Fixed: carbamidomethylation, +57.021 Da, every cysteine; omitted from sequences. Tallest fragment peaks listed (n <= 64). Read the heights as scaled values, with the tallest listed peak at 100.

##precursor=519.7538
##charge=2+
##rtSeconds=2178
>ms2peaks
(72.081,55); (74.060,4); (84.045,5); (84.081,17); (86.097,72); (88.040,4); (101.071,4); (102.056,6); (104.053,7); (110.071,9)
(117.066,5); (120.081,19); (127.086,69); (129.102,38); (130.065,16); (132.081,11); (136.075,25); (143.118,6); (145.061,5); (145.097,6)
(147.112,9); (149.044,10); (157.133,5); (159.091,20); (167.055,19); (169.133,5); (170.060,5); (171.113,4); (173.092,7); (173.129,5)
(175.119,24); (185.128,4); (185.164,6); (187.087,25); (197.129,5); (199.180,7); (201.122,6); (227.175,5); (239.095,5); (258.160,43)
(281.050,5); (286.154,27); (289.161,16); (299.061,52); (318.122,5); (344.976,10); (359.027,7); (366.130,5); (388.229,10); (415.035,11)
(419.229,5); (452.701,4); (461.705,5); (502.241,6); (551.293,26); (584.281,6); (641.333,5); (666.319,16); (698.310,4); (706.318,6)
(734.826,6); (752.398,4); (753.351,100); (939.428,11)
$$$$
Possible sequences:
1. VWSDYVGGR (prob. 0.99)
Modified residues: none; Chemical formula: C47H67N13O14; Matched intensity: 40%; Bonds covered: 7 of 8; Taxon: Homo sapiens; Order not fixed by the main ion series: none
Explained peaks:
y1: 175.119
y3: 289.161
y4: 388.229
y5: 551.293
y6: 666.319
y7: 753.351
y8: 939.428
b2: 286.154
y8-NH3++: 461.705
a2: 258.160
SDY internal: 366.130
immonium V: 72.081
immonium D: 88.040
immonium Y: 136.075
immonium W: 159.091

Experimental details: Enzyme: trypsin.